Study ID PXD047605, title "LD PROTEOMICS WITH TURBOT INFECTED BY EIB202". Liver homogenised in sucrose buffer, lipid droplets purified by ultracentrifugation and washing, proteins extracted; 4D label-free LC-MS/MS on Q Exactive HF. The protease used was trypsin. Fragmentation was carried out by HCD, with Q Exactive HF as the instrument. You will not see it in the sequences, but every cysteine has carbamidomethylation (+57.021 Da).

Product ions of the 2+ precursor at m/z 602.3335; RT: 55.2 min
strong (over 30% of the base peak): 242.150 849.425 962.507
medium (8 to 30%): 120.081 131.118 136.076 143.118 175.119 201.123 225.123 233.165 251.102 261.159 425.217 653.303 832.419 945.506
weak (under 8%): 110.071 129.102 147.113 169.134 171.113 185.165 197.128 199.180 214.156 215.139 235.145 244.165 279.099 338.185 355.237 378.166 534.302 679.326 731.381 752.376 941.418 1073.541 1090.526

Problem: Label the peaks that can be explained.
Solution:
136.076	Imm-Y
169.134	internal PV-CO
175.119	y1
197.128	internal PV
214.156	a2
225.123	b2-NH3
242.150	b2
338.185	y2
355.237	b3
425.217	y6²⁺
653.303	y4
752.376	y5
849.425	y6
962.507	y7
1073.541	y8-NH3

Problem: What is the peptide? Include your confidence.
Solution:
1. LQLPVWEYR | good, 90%

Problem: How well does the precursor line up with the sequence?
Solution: A theoretical m/z of 602.3297 puts the error at +6.4 ppm.

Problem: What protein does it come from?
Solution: ATP-dependent RNA helicase DHX15 (dhx15, A0A2U9B1T3), residues 99 to 107 (other genes whose proteins hold it: 1).

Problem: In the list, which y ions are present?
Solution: y1, y2, y4, y5, y6 and y7.

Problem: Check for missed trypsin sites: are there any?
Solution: Missed cleavages: none.